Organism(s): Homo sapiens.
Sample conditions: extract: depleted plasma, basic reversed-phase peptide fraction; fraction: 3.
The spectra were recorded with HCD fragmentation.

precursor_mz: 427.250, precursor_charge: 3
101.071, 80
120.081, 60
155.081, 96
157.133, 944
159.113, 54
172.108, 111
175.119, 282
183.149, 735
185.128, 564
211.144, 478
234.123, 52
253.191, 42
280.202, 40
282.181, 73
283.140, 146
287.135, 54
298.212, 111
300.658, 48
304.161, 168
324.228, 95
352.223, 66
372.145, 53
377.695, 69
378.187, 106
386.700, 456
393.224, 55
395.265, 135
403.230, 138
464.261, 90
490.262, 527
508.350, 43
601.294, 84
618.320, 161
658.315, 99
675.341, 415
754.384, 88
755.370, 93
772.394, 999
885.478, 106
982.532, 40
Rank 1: AILPLPGQSVER
Confidence: very high, 99%
Chemical formula: C57H98N16O17
Theoretical neutral mass: 1278.7296 Da
Protein match: Inter-alpha-trypsin inhibitor heavy chain H4 (ITIH4, Q14624)
Residues: 734-745
Protein's organism: Homo sapiens
Peak identities: imm(Q) (101.071), PG internal (155.081), a2 (157.133), y1 (175.119), LP-CO internal (183.149), b2 (185.128), LP internal (211.144), b3-H2O (280.202), PGQ internal (283.140), y2-NH3 (287.135), b3 (298.212), y5-H2O²⁺ (300.658), y2 (304.161), ILP internal (324.228), y7-H2O²⁺ (377.695), y7-NH3²⁺ (378.187), y7²⁺ (386.700), b4 (395.265), y3 (403.230), y4 (490.262), b5 (508.350), y5-NH3 (601.294), y5 (618.320), y6-NH3 (658.315), y6 (675.341), y7-H2O (754.384), y7-NH3 (755.370), y7 (772.394), y8 (885.478), y9 (982.532)